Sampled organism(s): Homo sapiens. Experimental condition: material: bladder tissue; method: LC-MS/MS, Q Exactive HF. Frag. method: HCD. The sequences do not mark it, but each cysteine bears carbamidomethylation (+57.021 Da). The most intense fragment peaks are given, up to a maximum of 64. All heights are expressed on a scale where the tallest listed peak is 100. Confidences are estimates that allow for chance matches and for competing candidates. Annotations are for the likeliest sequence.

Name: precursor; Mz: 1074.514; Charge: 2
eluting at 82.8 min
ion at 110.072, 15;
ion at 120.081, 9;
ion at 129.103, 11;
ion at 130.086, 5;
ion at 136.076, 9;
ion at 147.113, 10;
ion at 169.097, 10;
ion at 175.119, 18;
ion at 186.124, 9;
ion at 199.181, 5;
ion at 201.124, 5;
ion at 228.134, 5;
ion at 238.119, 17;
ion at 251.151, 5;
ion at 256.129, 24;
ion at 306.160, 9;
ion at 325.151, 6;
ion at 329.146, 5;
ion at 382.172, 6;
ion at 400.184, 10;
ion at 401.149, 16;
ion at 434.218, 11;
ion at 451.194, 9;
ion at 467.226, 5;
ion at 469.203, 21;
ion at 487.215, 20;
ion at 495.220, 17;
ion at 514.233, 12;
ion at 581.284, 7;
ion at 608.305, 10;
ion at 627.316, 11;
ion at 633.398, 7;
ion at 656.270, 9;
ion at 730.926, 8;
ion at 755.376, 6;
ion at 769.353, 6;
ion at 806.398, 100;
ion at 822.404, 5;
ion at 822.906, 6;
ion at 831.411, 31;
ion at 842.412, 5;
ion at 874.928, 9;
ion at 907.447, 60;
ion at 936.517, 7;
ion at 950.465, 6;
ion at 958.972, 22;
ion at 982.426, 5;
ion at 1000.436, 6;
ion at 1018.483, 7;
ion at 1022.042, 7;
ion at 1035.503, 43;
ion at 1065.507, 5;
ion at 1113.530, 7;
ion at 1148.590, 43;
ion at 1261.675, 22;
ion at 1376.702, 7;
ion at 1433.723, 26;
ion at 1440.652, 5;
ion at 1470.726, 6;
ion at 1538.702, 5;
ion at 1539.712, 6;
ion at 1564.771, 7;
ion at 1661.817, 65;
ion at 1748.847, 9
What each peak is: 175.119: y1 +R | 306.160: y2 +M | 434.218: y3 +Q | 581.284: y4 +F | 806.398: y6 +PQ | 907.447: y7 +T | 1035.503: y8 +Q | 1148.590: y9 +L | 1261.675: y10 +I | 1376.702: y11 +D | 1433.723: y12 +G | 1564.771: y13 +M | 1661.817: y14 +P | 831.411: y14^2 | 1748.847: y15 +S | 874.928: y15^2 | 958.972: y17^2 +PA | 329.146: b4 | 400.184: b5 +A | 487.215: b6 +S | 1000.436: b11 | 1113.530: b12 +L | 1018.483: y8-17 | 822.404: y14-18^2 | 822.906: y14-17^2 | 950.465: y17-17^2 | 382.172: b5-18 | 469.203: b6-18 | 982.426: b11-18 | 1065.507: p-18^2 | 169.097: internal PA | 238.119: internal SPA-18 | 256.129: internal SPA | 401.149: internal PMGD | 514.233: internal PMGDI | 627.316: internal PMGDIL | 120.081: imm. F
Candidate: SGSPASPMGDILQTPQFQMR
Certainty: 0.99
PTMs: none; Calculated monoisotopic mass: 2147.0140 Da; Cleavages seen: 16 of 19; From protein: Nuclear mitotic apparatus protein 1 (NUMA1, Q14980); Protein positions: 198-217; Protein's organism: Homo sapiens